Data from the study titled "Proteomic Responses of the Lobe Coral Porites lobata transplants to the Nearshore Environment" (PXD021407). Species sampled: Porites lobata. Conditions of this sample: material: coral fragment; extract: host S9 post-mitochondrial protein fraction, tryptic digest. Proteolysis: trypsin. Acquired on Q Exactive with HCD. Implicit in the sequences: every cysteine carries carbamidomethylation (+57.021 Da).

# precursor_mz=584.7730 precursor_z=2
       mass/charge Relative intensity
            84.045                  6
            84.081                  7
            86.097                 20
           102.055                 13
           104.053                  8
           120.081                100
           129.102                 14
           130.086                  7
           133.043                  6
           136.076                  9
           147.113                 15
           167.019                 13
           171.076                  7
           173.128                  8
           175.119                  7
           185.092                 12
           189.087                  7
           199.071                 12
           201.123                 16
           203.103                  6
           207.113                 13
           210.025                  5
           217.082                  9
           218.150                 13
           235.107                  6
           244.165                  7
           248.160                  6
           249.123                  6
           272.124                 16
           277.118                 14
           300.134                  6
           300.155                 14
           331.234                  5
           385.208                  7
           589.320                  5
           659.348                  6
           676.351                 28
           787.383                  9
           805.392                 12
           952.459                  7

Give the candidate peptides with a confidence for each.
- ESFESEEIAK, 0.99

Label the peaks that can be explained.
84.045 Imm-E-H2O, 84.081 Imm-K-NH3, 86.097 Imm-L/I, 102.055 a_1, 120.081 Imm-F, 129.102 y_1-H2O, 130.086 y_1-NH3, 147.113 y_1, 189.087 a_2, 199.071 b_2-H2O, 201.123 y_2-NH3, 207.113 SF-CO internal, 217.082 b_2, 218.150 y_2, 235.107 SF internal, 249.123 FE-CO internal, 277.118 FE internal, 331.234 y_3, 589.320 y_5, 676.351 y_6, 787.383 y_7-H2O, 805.392 y_7, 952.459 y_8